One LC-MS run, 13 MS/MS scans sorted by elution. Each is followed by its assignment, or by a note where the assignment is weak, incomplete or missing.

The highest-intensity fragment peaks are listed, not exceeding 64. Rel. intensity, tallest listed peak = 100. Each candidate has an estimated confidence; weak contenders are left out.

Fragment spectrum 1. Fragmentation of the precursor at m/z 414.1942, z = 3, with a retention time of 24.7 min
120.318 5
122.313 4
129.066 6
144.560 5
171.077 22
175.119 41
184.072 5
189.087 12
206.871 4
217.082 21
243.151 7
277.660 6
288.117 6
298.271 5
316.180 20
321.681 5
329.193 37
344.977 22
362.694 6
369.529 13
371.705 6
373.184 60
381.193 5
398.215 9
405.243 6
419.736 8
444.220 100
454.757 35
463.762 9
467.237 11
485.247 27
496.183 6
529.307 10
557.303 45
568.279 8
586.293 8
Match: RTDALTSS(ph)PGR
Reliability: highly likely
Other candidates: RTDALTS(ph)SPGR - less likely
The fragments leave the site open.
What each peak is (best match):
120.318 5 ?
122.313 4 ?
129.066 6 ?
144.560 5 ?
171.077 22 int(TS-H2O)
175.119 41 y1
184.072 5 ?
189.087 12 int(TS)
206.871 4 ?
217.082 21 int(TD)
243.151 7 ?
277.660 6 ?
288.117 6 int(TDA)
298.271 5 ?
316.180 20 ?
321.681 5 ?
329.193 37 y3
344.977 22 ?
362.694 6 ?
369.529 13 ?
371.705 6 ?
373.184 60 b3
381.193 5 ?
398.215 9 y4-H3PO4
405.243 6 ?
419.736 8 ?
444.220 100 b4
454.757 35 ?
463.762 9 ?
467.237 11 ?
485.247 27 y5-H3PO4
496.183 6 ?
529.307 10 a5
557.303 45 b5
568.279 8 ?
586.293 8 y6-H3PO4

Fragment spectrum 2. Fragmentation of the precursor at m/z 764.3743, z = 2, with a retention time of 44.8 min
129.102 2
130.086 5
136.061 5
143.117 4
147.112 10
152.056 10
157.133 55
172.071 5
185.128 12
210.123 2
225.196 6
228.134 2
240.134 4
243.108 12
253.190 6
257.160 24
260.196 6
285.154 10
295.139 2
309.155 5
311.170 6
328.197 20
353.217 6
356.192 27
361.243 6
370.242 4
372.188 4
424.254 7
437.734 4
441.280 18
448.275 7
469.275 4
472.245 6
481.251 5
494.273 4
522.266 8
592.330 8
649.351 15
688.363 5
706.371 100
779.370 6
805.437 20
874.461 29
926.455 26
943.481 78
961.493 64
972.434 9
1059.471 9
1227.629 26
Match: AIGGGLSS(ph)VGGGSSTIK
Reliability: almost certain
What each peak is:
129.102 2 y1-H2O
130.086 5 y1-NH3
136.061 5 ?
143.117 4 ?
147.112 10 y1
152.056 10 ?
157.133 55 a2
172.071 5 int(GGG)
185.128 12 b2
210.123 2 ?
225.196 6 ?
228.134 2 int(IGG)
240.134 4 ?
243.108 12 ?
253.190 6 ?
257.160 24 ?
260.196 6 y2
285.154 10 int(IGGG)
295.139 2 ?
309.155 5 ?
311.170 6 ?
328.197 20 a5
353.217 6 ?
356.192 27 b5
361.243 6 y3
370.242 4 ?
372.188 4 ?
424.254 7 ?
437.734 4 y10-H3PO4 2+
441.280 18 a6
448.275 7 y4
469.275 4 b6
472.245 6 ?
481.251 5 y11-H3PO4 2+
494.273 4 ?
522.266 8 ?
592.330 8 y6
649.351 15 y7
688.363 5 y8-H2O
706.371 100 y8
779.370 6 ?
805.437 20 y9
874.461 29 y10-H3PO4
926.455 26 ?
943.481 78 ?
961.493 64 y11-H3PO4
972.434 9 y10
1059.471 9 y11
1227.629 26 ?

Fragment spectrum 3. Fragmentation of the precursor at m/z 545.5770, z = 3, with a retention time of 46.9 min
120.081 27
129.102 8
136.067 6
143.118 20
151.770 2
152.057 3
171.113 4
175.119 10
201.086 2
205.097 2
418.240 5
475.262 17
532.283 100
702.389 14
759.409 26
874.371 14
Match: QSSATS(ph)SFGGLGGGSVR
Reliability: less likely
Other candidates: QSSATSS(ph)FGGLGGGSVR - less likely; QSS(ph)ATSSFGGLGGGSVR - less likely; QS(ph)SATSSFGGLGGGSVR - less likely
The fragments leave the site open.
What each peak is (best match):
120.081 27 immonium F
129.102 8 ?
136.067 6 ?
143.118 20 int(GL-CO)
151.770 2 ?
152.057 3 ?
171.113 4 int(GL)
175.119 10 y1
201.086 2 ?
205.097 2 int(FG)
418.240 5 y4
475.262 17 y5
532.283 100 y6
702.389 14 y8
759.409 26 y9
874.371 14 ?

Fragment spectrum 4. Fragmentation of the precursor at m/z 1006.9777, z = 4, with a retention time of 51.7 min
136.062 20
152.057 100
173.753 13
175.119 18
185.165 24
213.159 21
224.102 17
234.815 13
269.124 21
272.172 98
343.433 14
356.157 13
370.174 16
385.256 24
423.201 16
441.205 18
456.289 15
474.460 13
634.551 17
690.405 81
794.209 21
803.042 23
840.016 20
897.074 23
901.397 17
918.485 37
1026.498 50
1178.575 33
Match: IVVGSSVAPGNTAPSPSS(ph)PTSPTSDATTSLEMNNPHAIPR
Reliability: less likely
Other candidates: IVVGSSVAPGNTAPS(ph)PSSPTSPTSDATTSLEMNNPHAIPR - less likely; IVVGSSVAPGNTAPSPSSPTS(ph)PTSDATTSLEMNNPHAIPR - less likely; IVVGSS(ph)VAPGNTAPSPSSPTSPTSDATTSLEMNNPHAIPR - less likely
The fragments leave the site open.
What each peak is (best match):
136.062 20 ?
152.057 100 ?
173.753 13 ?
175.119 18 y1
185.165 24 a2
213.159 21 b2
224.102 17 ?
234.815 13 ?
269.124 21 int(PGN)
272.172 98 y2
343.433 14 ?
356.157 13 ?
370.174 16 int(PGNT)
385.256 24 y3
423.201 16 ?
441.205 18 ?
456.289 15 ?
474.460 13 ?
634.551 17 ?
690.405 81 y6
794.209 21 ?
803.042 23 ?
840.016 20 ?
897.074 23 ?
901.397 17 ?
918.485 37 y8
1026.498 50 y19 2+
1178.575 33 y10

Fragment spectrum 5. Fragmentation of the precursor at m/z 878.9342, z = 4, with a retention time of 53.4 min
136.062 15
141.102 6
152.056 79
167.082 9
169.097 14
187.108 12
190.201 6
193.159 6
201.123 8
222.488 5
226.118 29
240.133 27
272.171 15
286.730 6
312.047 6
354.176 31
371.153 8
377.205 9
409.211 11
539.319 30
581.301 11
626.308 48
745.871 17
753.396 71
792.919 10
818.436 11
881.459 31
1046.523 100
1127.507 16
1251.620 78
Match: QTPT(ph)PPTTQLPQQVQPSLPAAPSADQPQQQPR
Reliability: less likely
Other candidates: QT(ph)PTPPTTQLPQQVQPSLPAAPSADQPQQQPR - less likely
The fragments leave the site open.
What each peak is (best match):
136.062 15 ?
141.102 6 ?
152.056 79 ?
167.082 9 ?
169.097 14 ?
187.108 12 ?
190.201 6 ?
193.159 6 ?
201.123 8 ?
222.488 5 ?
226.118 29 ?
240.133 27 int(PAA)
272.171 15 y2
286.730 6 ?
312.047 6 ?
354.176 31 int(PQQ)
371.153 8 int(PSAD)
377.205 9 y6 2+
409.211 11 ?
539.319 30 ?
581.301 11 int(PQQVQ)
626.308 48 y11 2+
745.871 17 y14 2+
753.396 71 y6
792.919 10 ?
818.436 11 ?
881.459 31 y7
1046.523 100 ?
1127.507 16 b10-H2O
1251.620 78 y11

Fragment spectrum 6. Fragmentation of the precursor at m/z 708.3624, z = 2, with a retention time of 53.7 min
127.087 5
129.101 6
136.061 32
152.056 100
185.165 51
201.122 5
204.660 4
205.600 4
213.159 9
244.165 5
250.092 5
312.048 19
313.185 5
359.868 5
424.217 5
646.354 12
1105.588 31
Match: VISGTTLGYLS(ph)PK
Reliability: highly likely
What each peak is:
127.087 5 ?
129.101 6 y1-H2O
136.061 32 ?
152.056 100 ?
185.165 51 a2
201.122 5 ?
204.660 4 ?
205.600 4 ?
213.159 9 b2
244.165 5 y2
250.092 5 ?
312.048 19 ?
313.185 5 y3-H3PO4
359.868 5 ?
424.217 5 ?
646.354 12 y6-H3PO4
1105.588 31 y11-H3PO4

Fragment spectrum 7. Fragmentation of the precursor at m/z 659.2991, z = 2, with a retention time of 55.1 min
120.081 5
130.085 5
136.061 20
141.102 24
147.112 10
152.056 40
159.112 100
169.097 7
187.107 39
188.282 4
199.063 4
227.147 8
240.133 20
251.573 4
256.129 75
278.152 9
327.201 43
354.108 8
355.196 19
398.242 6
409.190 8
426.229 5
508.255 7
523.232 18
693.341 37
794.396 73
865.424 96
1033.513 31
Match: SVS(ph)VATGLNMMK
Reliability: almost certain
What each peak is:
120.081 5 ?
130.085 5 y1-NH3
136.061 20 ?
141.102 24 ?
147.112 10 y1
152.056 40 ?
159.112 100 a2
169.097 7 b2-H2O
187.107 39 b2
188.282 4 ?
199.063 4 ?
227.147 8 ?
240.133 20 ?
251.573 4 ?
256.129 75 b3-H3PO4
278.152 9 y2
327.201 43 ?
354.108 8 b3
355.196 19 b4-H3PO4
398.242 6 ?
409.190 8 y3
426.229 5 b5-H3PO4
508.255 7 ?
523.232 18 y4
693.341 37 y6
794.396 73 y7
865.424 96 y8
1033.513 31 y10-H3PO4

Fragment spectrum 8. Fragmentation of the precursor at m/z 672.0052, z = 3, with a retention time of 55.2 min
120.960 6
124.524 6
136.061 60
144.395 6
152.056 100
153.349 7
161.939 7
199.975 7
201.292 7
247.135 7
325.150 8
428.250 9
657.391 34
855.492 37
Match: S(ph)PASPLNNQGIPTPAQLTK
Reliability: about even
Other candidates: SPAS(ph)PLNNQGIPTPAQLTK - less likely
The fragments leave the site open.
What each peak is (best match):
120.960 6 ?
124.524 6 ?
136.061 60 ?
144.395 6 ?
152.056 100 ?
153.349 7 ?
161.939 7 ?
199.975 7 ?
201.292 7 ?
247.135 7 ?
325.150 8 b4-H3PO4
428.250 9 y8 2+
657.391 34 y6
855.492 37 y8

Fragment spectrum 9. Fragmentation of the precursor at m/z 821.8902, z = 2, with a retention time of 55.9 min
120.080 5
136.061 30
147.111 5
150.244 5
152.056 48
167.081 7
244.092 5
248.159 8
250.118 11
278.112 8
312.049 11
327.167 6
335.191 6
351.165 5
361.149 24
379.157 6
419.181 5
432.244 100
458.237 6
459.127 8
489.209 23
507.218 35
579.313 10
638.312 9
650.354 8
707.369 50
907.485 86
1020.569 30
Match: ES(ph)PTQISIGAFPSTK
Reliability: more likely than not
Other candidates: ESPT(ph)QISIGAFPSTK - less likely
The fragments leave the site open.
What each peak is (best match):
120.080 5 immonium F
136.061 30 ?
147.111 5 y1
150.244 5 ?
152.056 48 ?
167.081 7 ?
244.092 5 ?
248.159 8 y2
250.118 11 ?
278.112 8 ?
312.049 11 ?
327.167 6 int(PTQ)
335.191 6 y3
351.165 5 ?
361.149 24 ?
379.157 6 ?
419.181 5 ?
432.244 100 y4
458.237 6 ?
459.127 8 ?
489.209 23 ?
507.218 35 ?
579.313 10 y5
638.312 9 b6-H3PO4
650.354 8 y6
707.369 50 y7
907.485 86 y9
1020.569 30 y10

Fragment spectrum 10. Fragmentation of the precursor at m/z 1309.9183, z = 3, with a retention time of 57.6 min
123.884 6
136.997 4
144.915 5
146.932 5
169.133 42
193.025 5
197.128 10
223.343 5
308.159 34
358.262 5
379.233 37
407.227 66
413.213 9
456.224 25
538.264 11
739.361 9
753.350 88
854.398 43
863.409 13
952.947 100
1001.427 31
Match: (pyro)-QVPVMQGTGMQGASIQGGSQPGGFS(ph)PGQNQVTPQDHEK
Reliability: about even
What each peak is:
123.884 6 ?
136.997 4 ?
144.915 5 ?
146.932 5 ?
169.133 42 int(VP-CO)
193.025 5 ?
197.128 10 int(VP)
223.343 5 ?
308.159 34 b3
358.262 5 ?
379.233 37 a4
407.227 66 b4
413.213 9 y3
456.224 25 int(PVMQ)
538.264 11 b5
739.361 9 ?
753.350 88 y6
854.398 43 y7
863.409 13 b9-H2O
952.947 100 y18-H3PO4 2+
1001.427 31 ?

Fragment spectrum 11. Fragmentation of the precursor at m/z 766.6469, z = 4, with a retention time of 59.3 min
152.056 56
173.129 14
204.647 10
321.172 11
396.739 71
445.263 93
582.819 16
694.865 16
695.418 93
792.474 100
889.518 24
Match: LSGINEIPRPFS(ph)PPVTSNTSPPPAAPLAR
Reliability: less likely
Other candidates: LS(ph)GINEIPRPFSPPVTSNTSPPPAAPLAR - less likely; LSGINEIPRPFSPPVTSNTS(ph)PPPAAPLAR - less likely
The fragments leave the site open.
What each peak is (best match):
152.056 56 ?
173.129 14 a2
204.647 10 ?
321.172 11 ?
396.739 71 y8 2+
445.263 93 y9 2+
582.819 16 ?
694.865 16 ?
695.418 93 y7
792.474 100 y8
889.518 24 y9

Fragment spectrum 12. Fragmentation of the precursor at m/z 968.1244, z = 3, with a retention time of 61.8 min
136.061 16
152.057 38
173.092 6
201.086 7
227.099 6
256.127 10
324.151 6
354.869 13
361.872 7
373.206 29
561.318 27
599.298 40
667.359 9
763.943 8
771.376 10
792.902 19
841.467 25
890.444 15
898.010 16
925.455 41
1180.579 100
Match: EDSTLALAVGSES(ph)PLATPASPSAAPEPEK
Reliability: less likely
Other candidates: EDS(ph)TLALAVGSESPLATPASPSAAPEPEK - less likely; EDSTLALAVGSESPLAT(ph)PASPSAAPEPEK - less likely; EDST(ph)LALAVGSESPLATPASPSAAPEPEK - less likely
The fragments leave the site open.
What each peak is (best match):
136.061 16 ?
152.057 38 ?
173.092 6 int(AT)
201.086 7 ?
227.099 6 ?
256.127 10 int(PAS)
324.151 6 ?
354.869 13 ?
361.872 7 ?
373.206 29 y3
561.318 27 ?
599.298 40 y5
667.359 9 ?
763.943 8 ?
771.376 10 ?
792.902 19 ?
841.467 25 ?
890.444 15 ?
898.010 16 ?
925.455 41 y9
1180.579 100 y12

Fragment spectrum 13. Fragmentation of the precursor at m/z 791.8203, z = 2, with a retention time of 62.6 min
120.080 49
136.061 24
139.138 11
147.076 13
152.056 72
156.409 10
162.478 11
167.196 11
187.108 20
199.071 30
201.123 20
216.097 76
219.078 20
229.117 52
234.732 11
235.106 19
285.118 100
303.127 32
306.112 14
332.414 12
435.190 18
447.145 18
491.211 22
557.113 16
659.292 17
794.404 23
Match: IDFDSVSSIM(ox)ASS(ph)Q
Reliability: more likely than not
Other candidates: IDFDSVSSIM(ox)AS(ph)SQ - less likely
The fragments leave the site open.
What each peak is (best match):
120.080 49 immonium F
136.061 24 ?
139.138 11 ?
147.076 13 y1
152.056 72 ?
156.409 10 ?
162.478 11 ?
167.196 11 ?
187.108 20 ?
199.071 30 ?
201.123 20 a2
216.097 76 y2-H3PO4
219.078 20 ?
229.117 52 b2
234.732 11 ?
235.106 19 ?
285.118 100 ?
303.127 32 y3-H3PO4
306.112 14 int(M(ox)AS)
332.414 12 ?
435.190 18 int(SSIM(ox))
447.145 18 ?
491.211 22 b4
557.113 16 ?
659.292 17 b6-H2O
794.404 23 ?

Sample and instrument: Source organism: Homo sapiens. Experimental condition: material: cancer cell line. Peptides were produced with trypsin as the protease. Instrument used: Q Exactive Plus.